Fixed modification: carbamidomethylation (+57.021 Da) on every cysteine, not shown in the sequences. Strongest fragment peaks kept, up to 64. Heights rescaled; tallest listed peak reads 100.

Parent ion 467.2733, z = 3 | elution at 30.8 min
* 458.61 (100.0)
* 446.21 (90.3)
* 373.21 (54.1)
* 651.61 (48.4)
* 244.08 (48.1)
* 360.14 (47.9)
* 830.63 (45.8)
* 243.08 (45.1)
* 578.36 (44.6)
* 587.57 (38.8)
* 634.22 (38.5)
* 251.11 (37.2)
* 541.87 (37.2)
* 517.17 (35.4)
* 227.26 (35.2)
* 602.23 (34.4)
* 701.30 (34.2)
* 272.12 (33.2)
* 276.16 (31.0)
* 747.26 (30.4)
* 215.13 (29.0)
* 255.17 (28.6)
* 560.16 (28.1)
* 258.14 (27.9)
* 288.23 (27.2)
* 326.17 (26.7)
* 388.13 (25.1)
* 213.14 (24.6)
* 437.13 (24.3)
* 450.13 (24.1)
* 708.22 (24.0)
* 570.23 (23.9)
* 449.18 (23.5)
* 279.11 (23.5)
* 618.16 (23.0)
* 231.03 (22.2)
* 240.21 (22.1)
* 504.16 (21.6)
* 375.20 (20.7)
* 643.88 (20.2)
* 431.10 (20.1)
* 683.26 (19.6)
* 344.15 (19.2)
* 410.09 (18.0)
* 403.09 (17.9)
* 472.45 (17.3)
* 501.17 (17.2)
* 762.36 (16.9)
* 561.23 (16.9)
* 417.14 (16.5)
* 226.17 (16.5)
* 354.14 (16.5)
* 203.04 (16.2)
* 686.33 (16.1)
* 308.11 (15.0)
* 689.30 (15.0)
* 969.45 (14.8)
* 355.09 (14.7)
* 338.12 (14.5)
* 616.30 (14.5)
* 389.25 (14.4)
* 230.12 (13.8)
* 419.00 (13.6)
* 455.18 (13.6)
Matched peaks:
m/z 373.21: y3
m/z 830.63: y7
m/z 587.57: y10++
m/z 251.11: y4++
m/z 227.26: b2
m/z 602.23: y5
m/z 701.30: y6
m/z 276.16: y2
m/z 258.14: y2-H2O
m/z 570.23: b5
m/z 643.88: y11++
m/z 472.45: y8++
m/z 501.17: y4
m/z 338.12: b3-H2O
Assignment: IIETLEVTKPEK
Assignment confidence: 0.99
Molecular formula: C63H110N14O21; Calculated monoisotopic mass: 1398.7970 Da; Precursor error: +0.8 ppm; Matched intensity: 24%; Backbone bonds with an ion: 9 of 11; Source protein: Uncharacterized protein YkzE (ykzE, O31659)

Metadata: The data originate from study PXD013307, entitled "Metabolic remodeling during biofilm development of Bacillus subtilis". Sample organism: Bacillus subtilis subsp. subtilis NCIB 3610 = ATCC 6051 = DSM 10. Sample details: strain: NCIB 3610; material: pellicle biofilm cells; time: 28 h. enzyme=trypsin. Note that fragmentation was by HCD. Fragment m/z values are accurate only to about 0.5.